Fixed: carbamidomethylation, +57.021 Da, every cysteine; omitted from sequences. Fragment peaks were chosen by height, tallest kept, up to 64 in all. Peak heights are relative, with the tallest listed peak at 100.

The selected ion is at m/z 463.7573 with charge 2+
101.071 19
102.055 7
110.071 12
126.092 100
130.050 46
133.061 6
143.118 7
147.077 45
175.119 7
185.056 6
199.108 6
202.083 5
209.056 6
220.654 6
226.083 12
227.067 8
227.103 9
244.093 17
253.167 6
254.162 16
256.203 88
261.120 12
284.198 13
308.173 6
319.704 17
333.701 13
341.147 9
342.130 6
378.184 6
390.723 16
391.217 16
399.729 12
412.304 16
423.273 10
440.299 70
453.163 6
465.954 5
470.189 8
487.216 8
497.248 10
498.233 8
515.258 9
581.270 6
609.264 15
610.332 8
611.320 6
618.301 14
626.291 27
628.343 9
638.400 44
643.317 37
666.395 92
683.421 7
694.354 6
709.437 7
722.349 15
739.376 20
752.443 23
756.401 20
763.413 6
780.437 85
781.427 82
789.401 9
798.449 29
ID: K[Acetyl]LRPENQ [highly likely]
Modified residues: acetylation on K1
Error: +2.1 ppm
Intensity explained: 70%
Bond coverage: 5 of 6
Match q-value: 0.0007
From protein: Ketol-acid reductoisomerase, mitochondrial (ILV5, P06168)
Stretches of unproven order: P4-E5
Fragment matches: 101.071 immonium Q | 102.055 immonium E | 126.092 immonium K(ac)-NH3 | 130.050 y(1)-NH3 | 143.118 a(1) | 147.077 y(1) | 199.108 internal PE-CO | 227.103 internal PE | 244.093 y(2)-NH3 | 254.162 internal RP | 256.203 a(2) | 261.120 y(2) | 284.198 b(2) | 333.701 b(5)++ | 341.147 internal PEN | 390.723 b(6)++ | 412.304 a(3) | 423.273 b(3)-NH3 | 440.299 b(3) | 470.189 y(4)-NH3 | 487.216 y(4) | 497.248 internal RPEN | 626.291 y(5)-NH3 | 638.400 a(5) | 643.317 y(5) | 666.395 b(5) | 739.376 y(6)-NH3 | 752.443 a(6) | 756.401 y(6) | 763.413 b(6)-NH3 | 780.437 b(6)

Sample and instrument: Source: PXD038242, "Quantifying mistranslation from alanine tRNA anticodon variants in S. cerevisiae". Derived from Saccharomyces cerevisiae. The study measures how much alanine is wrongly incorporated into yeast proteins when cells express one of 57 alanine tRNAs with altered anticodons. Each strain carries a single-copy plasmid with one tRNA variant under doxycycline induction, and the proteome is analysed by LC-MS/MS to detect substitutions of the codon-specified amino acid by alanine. Sample details: material: cells; medium: medium lacking leucine and uracil. Proteins were digested with trypsin. MS2 spectra: HCD, acquired on Orbitrap Eclipse.